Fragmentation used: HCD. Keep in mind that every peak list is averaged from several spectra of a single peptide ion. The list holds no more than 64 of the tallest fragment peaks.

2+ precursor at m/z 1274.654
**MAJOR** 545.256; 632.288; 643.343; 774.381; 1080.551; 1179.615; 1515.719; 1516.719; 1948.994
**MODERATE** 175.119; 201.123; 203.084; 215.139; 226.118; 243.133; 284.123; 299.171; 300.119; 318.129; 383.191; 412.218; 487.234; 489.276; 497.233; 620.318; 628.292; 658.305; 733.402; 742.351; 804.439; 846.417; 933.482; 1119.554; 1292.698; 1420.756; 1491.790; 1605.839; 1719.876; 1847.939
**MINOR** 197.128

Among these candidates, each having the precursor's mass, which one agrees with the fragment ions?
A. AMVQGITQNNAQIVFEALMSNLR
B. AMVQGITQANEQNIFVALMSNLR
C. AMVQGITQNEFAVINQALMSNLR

A.

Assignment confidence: 0.99
Annotation: 175.119 y1; 489.276 y4; 620.318 y5; 733.402 y6; 804.439 y7; 933.482 y8; 1080.551 y9; 1179.615 y10; 1292.698 y11; 1420.756 y12; 1491.790 y13; 1605.839 y14; 1719.876 y15; 1847.939 y16; 1948.994 y17; 203.084 b2; 487.234 b5; 197.128 int(IT-18); 215.139 int(IT); 299.171 int(QGI)